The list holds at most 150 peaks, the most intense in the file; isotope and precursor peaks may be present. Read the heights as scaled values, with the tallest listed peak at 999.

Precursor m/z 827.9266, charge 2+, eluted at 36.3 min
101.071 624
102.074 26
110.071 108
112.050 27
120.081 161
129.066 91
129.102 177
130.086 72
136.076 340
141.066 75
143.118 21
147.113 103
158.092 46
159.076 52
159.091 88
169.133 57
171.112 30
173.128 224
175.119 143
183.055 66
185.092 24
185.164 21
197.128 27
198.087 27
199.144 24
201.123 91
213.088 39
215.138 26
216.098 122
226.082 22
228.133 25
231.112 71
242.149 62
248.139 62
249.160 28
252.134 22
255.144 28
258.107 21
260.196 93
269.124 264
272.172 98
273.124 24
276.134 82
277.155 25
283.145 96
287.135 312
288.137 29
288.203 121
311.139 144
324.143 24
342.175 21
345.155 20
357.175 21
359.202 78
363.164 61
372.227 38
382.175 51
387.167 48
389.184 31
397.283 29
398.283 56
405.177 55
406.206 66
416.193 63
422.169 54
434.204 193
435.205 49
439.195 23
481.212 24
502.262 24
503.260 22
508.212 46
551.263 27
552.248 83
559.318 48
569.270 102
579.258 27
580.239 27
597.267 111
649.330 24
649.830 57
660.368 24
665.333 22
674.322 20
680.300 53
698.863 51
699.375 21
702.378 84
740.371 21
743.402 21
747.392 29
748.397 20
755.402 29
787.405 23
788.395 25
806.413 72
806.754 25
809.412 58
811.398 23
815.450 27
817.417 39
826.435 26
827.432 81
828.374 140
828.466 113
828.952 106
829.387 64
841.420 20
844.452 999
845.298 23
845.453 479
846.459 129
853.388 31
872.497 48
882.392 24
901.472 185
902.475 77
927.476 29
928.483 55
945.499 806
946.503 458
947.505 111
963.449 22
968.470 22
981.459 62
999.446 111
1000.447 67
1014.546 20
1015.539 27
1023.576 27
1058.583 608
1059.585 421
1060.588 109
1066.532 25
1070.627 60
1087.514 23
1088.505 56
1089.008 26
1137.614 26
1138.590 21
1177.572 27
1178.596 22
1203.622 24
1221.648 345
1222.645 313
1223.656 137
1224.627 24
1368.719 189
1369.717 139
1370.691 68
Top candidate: ASQFYITPSTSLSPR
Estimated confidence: 99%
Theoretical neutral mass: 1653.8362 Da | Protein: YLP motif-containing protein 1 (YLPM1, P49750) | Residues the ladder does not order: A1-S2, S11-L12
Assigned peaks: 844.45 (y(8)); 945.50 (y(9)); 101.07 (immonium Q); 1058.58 (y(10)); 845.45 (y(8)+i); 946.50 (y(9)+i); 1059.59 (y(10)+i); 1221.65 (y(11)); 136.08 (immonium Y); 1222.65 (y(11)+i); 287.14 (b(3)); 269.12 (b(3)-H2O); 173.13 (int SL-CO); 434.20 (b(4)); 1368.72 (y(12)); 120.08 (immonium F); 311.14 (int FY); 175.12 (y(1)); 1369.72 (y(12)+i); 1223.66 (y(11)+2i); 846.46 (y(8)+2i); 216.10 (int SQ); 947.51 (y(9)+2i); 597.27 (b(5)); 1060.59 (y(10)+2i); 569.27 (a(5)); 272.17 (y(2)); 283.15 (int FY-CO); 201.12 (int SL); 276.13 (int QF); 359.20 (y(3)); 141.07 (b(2)-H2O); 406.21 (a(4)); 416.19 (b(4)-H2O); 248.14 (int QF-CO); 363.16 (int SQF); 159.08 (b(2)); 435.21 (b(4)+i); 559.32 (y(5)); 158.09 (y(1)-NH3); 747.39 (y(7)); 288.14 (b(3)+i); 249.16 (int YI-CO); 255.14 (y(2)-NH3); 197.13 (int IT-H2O); 198.09 (int SQ-H2O); 579.26 (b(5)-H2O); 580.24 (b(5)-NH3); 102.07 (immonium Q+i); 215.14 (int IT); 277.16 (int YI); 185.09 (int PS); 660.37 (y(6)); 811.40 (b(7)); 439.20 (int QFY); 740.37 (y(13)-NH3^2); 342.18 (y(3)-NH3); 748.40 (y(7)+i); 345.16 (int SQF-H2O)

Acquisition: Organism: Homo sapiens. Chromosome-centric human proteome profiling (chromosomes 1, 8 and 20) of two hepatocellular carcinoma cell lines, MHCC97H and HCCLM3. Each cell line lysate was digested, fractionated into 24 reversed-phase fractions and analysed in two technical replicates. Sample details: run type: fraction series; strain: MHCC97H; material: cells; health: hepatocellular carcinoma; method: Q Exactive, data-dependent LC-MS/MS. Fragmented using HCD.